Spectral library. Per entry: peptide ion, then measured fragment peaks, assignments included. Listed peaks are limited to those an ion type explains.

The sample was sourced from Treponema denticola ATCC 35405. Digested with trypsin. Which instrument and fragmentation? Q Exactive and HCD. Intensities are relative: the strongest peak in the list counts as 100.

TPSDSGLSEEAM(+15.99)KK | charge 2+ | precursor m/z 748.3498
1297.596 / 11 y12
1233.596 / 36 y12-CH4SO
1146.563 / 19 y11-CH4SO
1095.541 / 12 y10
1008.506 / 15 y9
944.505 / 19 y9-CH4SO
838.398 / 27 y7
774.398 / 32 y7-CH4SO
716.352 / 14 parent-CH4SO++
697.826 / 26 y13++
665.830 / 22 y13-CH4SO++
558.326 / 9 y5-CH4SO
493.280 / 11 y4
429.282 / 12 y4-CH4SO
422.245 / 11 y3
401.168 / 17 b4
387.152 / 9 internal-PSDS
383.157 / 9 b4-H2O
300.119 / 30 internal-PSD
286.140 / 13 b3
282.109 / 8 internal-PSD-H2O
276.137 / 12 internal-M(+15.99)K
275.207 / 19 y2
199.108 / 40 b2
185.092 / 14 internal-PS
171.113 / 51 a2
157.097 / 16 internal-PS-CO
147.113 / 34 y1
130.086 / 19 y1-NH3
129.102 / 100 y1-H2O
Assignment confidence: 99%

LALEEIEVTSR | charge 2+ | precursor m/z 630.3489
1146.600 / 23 y10
1075.563 / 41 y9
962.480 / 85 y8
944.467 / 19 y8-H2O
833.437 / 82 y7
815.429 / 18 y7-H2O
704.395 / 73 y6
591.310 / 59 y5
462.267 / 53 y4
372.177 / 30 internal-LEE
363.199 / 23 y3
346.172 / 14 y3-NH3
342.203 / 22 internal-IEV
314.172 / 19 internal-ALE
259.092 / 18 internal-EE
243.134 / 54 internal-LE
229.118 / 17 internal-EV
215.139 / 46 internal-LE-CO
201.124 / 13 internal-VT
189.087 / 36 internal-TS
185.129 / 100 b2
175.119 / 38 y1
171.077 / 36 internal-TS-H2O
157.134 / 77 a2
Assignment confidence: 99%